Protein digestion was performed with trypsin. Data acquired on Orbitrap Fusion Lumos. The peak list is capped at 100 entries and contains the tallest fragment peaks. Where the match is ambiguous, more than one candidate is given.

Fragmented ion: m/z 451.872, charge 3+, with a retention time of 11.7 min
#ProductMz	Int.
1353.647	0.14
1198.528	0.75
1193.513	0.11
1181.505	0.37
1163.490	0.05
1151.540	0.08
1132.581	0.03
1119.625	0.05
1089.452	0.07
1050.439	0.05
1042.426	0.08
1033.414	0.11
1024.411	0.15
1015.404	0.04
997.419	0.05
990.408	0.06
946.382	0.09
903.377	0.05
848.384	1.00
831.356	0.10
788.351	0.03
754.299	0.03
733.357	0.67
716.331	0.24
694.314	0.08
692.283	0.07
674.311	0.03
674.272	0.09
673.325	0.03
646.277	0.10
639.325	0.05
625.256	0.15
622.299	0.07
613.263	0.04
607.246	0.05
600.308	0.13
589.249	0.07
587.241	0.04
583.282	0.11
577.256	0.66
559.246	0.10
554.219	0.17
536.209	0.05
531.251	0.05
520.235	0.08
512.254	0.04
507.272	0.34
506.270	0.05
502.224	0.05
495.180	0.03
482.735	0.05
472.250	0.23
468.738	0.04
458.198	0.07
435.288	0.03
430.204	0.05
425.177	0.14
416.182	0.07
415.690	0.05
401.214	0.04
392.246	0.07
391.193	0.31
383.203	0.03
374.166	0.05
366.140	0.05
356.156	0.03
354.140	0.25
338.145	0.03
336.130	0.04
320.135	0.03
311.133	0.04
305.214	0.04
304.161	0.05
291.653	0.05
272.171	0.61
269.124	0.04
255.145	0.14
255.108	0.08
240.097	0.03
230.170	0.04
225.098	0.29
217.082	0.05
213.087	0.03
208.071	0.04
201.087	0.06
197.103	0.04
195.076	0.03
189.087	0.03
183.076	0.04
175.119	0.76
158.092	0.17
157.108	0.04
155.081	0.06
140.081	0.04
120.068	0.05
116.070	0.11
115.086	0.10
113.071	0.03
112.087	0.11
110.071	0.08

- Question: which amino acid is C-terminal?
  Arginine (R).

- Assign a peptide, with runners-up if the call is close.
    SHEAEAEQAEPR (prob. 0.99)

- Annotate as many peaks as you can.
  y(1) 175.119, y(2) 272.171, y(3) 401.214, y(4) 472.250, y(5) 600.308, b(2) 225.098, b(3) 354.140, b(4) 425.177, b(5) 554.219, b(6) 625.256, b(7) 754.299, y(1)-18 157.108, y(1)-17 158.092, y(2)-17 255.145, y(3)-18 383.203, y(5)-17 583.282, y(5)-18(2+) 291.653, b(3)-18 336.130, b(5)-18 536.209, b(6)-18 607.246, a(2) 197.103, int HEA-18 320.135, int HEA 338.145, Imm-H 110.071, Imm-R-17 112.087

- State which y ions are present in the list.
  y1, y2, y3, y4 and y5.